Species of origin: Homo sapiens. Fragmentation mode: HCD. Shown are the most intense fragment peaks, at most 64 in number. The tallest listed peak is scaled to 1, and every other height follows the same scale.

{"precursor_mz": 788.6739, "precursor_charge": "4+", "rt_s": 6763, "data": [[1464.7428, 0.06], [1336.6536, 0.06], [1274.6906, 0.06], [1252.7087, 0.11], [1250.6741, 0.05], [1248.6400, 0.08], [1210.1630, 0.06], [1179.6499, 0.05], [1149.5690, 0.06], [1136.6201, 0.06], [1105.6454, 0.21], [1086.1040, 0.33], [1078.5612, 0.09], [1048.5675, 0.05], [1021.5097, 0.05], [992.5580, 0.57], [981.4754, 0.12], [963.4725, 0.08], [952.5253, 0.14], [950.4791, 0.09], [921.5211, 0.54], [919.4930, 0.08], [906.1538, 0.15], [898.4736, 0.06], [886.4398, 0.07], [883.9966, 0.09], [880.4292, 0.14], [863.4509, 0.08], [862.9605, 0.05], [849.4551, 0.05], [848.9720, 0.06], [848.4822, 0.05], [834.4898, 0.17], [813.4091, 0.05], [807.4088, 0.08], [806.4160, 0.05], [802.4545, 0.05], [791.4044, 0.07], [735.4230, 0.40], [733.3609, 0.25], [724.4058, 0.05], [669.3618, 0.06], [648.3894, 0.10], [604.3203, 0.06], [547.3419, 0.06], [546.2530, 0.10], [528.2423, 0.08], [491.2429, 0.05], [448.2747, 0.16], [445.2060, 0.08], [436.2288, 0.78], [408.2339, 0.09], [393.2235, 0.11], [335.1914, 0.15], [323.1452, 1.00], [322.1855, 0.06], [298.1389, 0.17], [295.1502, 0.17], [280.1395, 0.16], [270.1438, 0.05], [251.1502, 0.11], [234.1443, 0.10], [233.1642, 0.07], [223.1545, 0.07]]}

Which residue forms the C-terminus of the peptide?
Lysine, K.

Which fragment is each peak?
y2 +SK at 234.1443, y3 +T at 335.1914, y4 +L at 448.2747, y5 +V at 547.3419, y6 +T at 648.3894, y7 +S at 735.4230, y8 +V at 834.4898, y9 +S at 921.5211, y10 +A at 992.5580, y11 +L at 1105.6454, y12 +F at 1252.7087, y16++ at 848.4822, y17++ +A at 883.9966, y18++ +H at 952.5253, y21++ +PAV at 1086.1040, y21+++ at 724.4058, y22++ +T at 1136.6201, y23++ +F at 1210.1630, y24++ +E at 1274.6906, y26+++ +PA at 906.1538, b3 +[Carbamyl]-AAH at 323.1452, b4 +L at 436.2288, b6 +PA at 604.3203, b7 +E at 733.3609, b8 +F at 880.4292, b9 +T at 981.4754, b9++ at 491.2429, b11 +PA at 1149.5690, b12 +V at 1248.6400, b17++ at 886.4398, b18++ +K at 950.4791, b23+++ at 806.4160, b9-H2O at 963.4725, a3 at 295.1502, a4 at 408.2339, int. HL-CO at 223.1545, int. HL at 251.1502, int. TPA at 270.1438, int. PAE at 298.1389, int. AHL at 322.1855, int. PAEF at 445.2060, int. PAEFT at 546.2530

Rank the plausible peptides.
{"[Carbamyl]-AAHLPAEFTPAVHASLDKFLASVSTVLTSK": "99%"}